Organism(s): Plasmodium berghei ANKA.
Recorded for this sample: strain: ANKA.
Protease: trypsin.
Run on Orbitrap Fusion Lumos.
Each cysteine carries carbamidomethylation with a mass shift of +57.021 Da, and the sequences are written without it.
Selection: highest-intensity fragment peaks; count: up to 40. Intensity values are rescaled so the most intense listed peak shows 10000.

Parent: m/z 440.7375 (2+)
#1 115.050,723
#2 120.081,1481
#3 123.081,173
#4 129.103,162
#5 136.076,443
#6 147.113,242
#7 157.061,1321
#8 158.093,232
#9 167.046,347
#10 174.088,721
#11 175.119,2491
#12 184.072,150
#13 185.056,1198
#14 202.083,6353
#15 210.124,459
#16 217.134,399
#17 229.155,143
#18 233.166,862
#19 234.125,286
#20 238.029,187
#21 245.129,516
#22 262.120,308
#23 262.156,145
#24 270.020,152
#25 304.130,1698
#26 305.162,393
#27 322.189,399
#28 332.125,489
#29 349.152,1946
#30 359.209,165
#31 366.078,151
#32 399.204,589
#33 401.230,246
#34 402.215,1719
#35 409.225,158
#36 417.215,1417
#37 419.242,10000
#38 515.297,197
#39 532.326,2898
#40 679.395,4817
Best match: SNFIPFR, probability 0.99
PTMs: none | Molecular formula: C42H61N11O10 | Bonds covered: 5 of 6 | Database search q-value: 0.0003
Matched peaks: 175.119 (y1) | 322.189 (y2) | 419.242 (y3) | 532.326 (y4) | 679.395 (y5) | 202.083 (b2) | 349.152 (b3) | 158.093 (y1-NH3) | 305.162 (y2-NH3) | 401.230 (y3-H2O) | 402.215 (y3-NH3) | 515.297 (y4-NH3) | 184.072 (b2-H2O) | 185.056 (b2-NH3) | 332.125 (b3-NH3) | 174.088 (a2) | 217.134 (PF-CO internal) | 234.125 (NF-CO internal) | 245.129 (PF internal) | 262.120 (NF internal) | 120.081 (imm(F))